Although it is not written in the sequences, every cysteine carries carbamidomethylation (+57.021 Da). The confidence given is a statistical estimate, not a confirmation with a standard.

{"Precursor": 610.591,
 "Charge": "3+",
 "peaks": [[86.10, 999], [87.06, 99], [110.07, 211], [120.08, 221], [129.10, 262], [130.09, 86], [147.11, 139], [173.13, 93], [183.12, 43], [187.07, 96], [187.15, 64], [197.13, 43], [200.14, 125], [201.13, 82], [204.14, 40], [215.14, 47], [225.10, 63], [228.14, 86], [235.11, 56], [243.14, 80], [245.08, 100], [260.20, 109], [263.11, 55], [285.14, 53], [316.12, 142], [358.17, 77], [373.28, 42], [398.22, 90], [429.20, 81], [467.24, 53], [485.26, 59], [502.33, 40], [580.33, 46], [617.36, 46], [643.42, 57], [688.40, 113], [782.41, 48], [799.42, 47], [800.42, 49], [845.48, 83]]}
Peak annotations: none
Best hit: unassigned
Measured neutral mass: 1828.751 Da

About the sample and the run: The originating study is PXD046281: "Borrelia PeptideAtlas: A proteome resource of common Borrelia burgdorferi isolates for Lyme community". Biological source: Borreliella burgdorferi. The sample: strain: B31; time: stationary phase; method: Q Exactive.